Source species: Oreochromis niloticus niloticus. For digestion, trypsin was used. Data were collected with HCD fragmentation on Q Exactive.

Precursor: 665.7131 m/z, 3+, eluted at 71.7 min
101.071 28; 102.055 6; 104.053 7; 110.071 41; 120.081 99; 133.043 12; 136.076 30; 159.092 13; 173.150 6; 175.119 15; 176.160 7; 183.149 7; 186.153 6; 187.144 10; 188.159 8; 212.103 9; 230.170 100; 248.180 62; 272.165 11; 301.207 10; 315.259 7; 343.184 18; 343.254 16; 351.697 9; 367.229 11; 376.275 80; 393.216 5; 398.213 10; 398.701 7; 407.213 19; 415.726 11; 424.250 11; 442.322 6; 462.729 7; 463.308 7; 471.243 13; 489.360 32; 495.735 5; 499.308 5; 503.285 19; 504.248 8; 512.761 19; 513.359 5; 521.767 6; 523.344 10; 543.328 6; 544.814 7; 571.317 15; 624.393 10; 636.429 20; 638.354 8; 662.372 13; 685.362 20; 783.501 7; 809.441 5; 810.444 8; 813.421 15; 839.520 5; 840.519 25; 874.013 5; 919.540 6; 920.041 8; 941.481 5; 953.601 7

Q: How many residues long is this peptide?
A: Length: 13 residues.

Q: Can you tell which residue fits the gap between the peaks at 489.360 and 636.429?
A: The interval measures 147.069 and matches phenylalanine (F), residue mass 147.068.

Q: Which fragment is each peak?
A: y1 at 376.275, y2 at 489.360, y3 at 636.429, y4 at 783.501, y5 at 840.519, y6 at 953.601, b1 at 367.229, b2 at 424.250, b3 at 571.317, b4 at 685.362, b4++ at 343.184, b5 at 813.421, b5++ at 407.213, b6 at 941.481, b6++ at 471.243, b7++ at 521.767, b5-H2O++ at 398.213, b5-NH3++ at 398.701, b6-NH3++ at 462.729, b7-H2O++ at 512.761, a3 at 543.328, Imm-Q at 101.071, Imm-H at 110.071, Imm-F at 120.081, whole tag at 230.170

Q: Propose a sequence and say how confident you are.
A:
#1 (+229.16)-HGFNQQTLGFFLK(+229.16) (prob. 0.99)